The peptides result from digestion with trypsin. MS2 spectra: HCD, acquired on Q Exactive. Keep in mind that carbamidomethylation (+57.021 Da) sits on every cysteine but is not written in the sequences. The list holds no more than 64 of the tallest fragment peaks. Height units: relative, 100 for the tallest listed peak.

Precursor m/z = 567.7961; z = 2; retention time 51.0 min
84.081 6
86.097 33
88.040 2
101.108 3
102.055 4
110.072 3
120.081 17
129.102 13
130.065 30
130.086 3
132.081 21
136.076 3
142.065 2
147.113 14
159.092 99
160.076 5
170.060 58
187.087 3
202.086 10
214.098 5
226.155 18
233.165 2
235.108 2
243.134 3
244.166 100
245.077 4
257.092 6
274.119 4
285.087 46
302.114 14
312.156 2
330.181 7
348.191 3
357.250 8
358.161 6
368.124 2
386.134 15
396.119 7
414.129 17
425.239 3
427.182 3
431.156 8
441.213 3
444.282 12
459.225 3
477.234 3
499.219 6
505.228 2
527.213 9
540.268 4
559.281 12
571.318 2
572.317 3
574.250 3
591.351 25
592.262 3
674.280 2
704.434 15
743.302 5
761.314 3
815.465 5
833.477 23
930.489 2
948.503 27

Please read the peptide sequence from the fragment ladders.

The uncharged mass of the precursor at m/z 567.7961 (2+) is 1133.578 Da.

y-ion ladder, read starting at the C-terminus, from H2O plus a proton (19.018):
y1 147.113: +128.095 = K
y2 244.166: +97.053 = P
y3 357.250: +113.084 = L/I
y4 444.282: +87.032 = S
y5 591.351: +147.069 = F
y6 704.434: +113.083 = L/I
y7 833.477: +129.043 = E
y8 948.503: +115.026 = D
Taking the last y ion from MH+ leaves 186.08 = W

b ladder, starting at 1.007 for a proton, read from the N-terminus:
b2 302.114: +301.107 = possibly D + W (order not shown)
b3 431.156: +129.042 = E

Match = WDELFSIPK, mass (calc.) = 1133.576 Da. Telling L from I takes more than these masses.

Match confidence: secure
Explained peaks: immonium K-NH3 at 84.081; immonium L/I at 86.097; immonium D at 88.040; immonium K at 101.108; immonium E at 102.055; immonium F at 120.081; y1-H2O at 129.102; y1-NH3 at 130.086; y1 at 147.113; immonium W at 159.092; y2-H2O at 226.155; FS internal at 235.108; EL internal at 243.134; y2 at 244.166; DE internal at 245.077; a2 at 274.119; b2 at 302.114; LFS-H2O internal at 330.181; LFS internal at 348.191; y3 at 357.250; DEL internal at 358.161; b3 at 431.156; y4 at 444.282; ELFS internal at 477.234; DELF internal at 505.228; prec-NH3²⁺ at 559.281; y5 at 591.351; y6 at 704.434; y7-H2O at 815.465; y7 at 833.477; y8-H2O at 930.489; y8 at 948.503